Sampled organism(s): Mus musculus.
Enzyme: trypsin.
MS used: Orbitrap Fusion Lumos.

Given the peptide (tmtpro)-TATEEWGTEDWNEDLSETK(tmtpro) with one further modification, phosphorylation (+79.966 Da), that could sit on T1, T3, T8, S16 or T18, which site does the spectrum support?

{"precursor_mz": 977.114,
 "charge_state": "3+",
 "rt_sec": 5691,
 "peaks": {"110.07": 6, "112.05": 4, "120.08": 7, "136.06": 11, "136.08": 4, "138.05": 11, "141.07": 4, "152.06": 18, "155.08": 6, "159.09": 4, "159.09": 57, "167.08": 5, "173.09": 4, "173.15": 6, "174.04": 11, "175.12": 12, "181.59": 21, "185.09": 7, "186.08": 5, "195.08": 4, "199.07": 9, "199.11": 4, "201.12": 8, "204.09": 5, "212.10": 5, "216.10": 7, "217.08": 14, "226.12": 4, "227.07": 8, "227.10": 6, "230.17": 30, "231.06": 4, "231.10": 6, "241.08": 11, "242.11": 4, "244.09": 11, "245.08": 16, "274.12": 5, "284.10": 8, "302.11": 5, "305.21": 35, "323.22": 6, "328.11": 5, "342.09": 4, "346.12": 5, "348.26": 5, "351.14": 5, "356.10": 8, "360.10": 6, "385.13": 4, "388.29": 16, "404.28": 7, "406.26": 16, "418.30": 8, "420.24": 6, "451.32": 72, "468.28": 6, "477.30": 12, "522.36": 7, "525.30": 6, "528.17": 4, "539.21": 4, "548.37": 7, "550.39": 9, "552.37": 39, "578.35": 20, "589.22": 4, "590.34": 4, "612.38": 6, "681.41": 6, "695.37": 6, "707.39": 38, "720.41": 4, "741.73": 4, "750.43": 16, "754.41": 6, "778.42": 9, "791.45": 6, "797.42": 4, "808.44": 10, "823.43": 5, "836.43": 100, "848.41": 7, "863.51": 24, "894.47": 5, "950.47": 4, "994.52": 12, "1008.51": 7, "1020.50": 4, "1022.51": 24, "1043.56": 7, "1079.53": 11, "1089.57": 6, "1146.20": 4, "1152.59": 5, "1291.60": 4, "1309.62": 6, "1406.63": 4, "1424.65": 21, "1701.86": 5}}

The modification sits at S16, so the peptide is (tmtpro)-TATEEWGTEDWNEDLS(ph)ETK(tmtpro). When tested against y2 at 552.37 and y3 at 681.41, the placement at S16 holds and the placement at T18 does not. Agreement with y4 at 848.41, b9 at 1309.62 and b10 at 1424.65 is found for S16 but not for T8. b4 at 707.39, b5 at 836.43 and b6 at 1022.51 can be matched with the modification on S16, but not with it on T3.

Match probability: 99%
Marked peaks: [(155.08, "internal AT-H2O"), (159.09, "immonium W"), (173.09, "internal AT"), (216.10, "internal NE-CO"), (217.08, "internal ED-CO"), (227.07, "internal ED-H2O"), (231.10, "internal TE"), (244.09, "internal NE"), (245.08, "internal ED"), (274.12, "internal DW-CO"), (302.11, "internal DW"), (305.21, "tag ion"), (328.11, "internal TED-H2O"), (346.12, "internal TED"), (406.26, "b1"), (451.32, "y1"), (477.30, "b2"), (552.37, "y2"), (578.35, "b3"), (681.41, "y3"), (707.39, "b4"), (750.43, "y4-H3PO4"), (808.44, "a5"), (836.43, "b5"), (848.41, "y4"), (863.51, "y5-H3PO4"), (994.52, "a6"), (1022.51, "b6"), (1079.53, "b7"), (1291.60, "b9-H2O"), (1309.62, "b9"), (1406.63, "b10-H2O"), (1424.65, "b10")]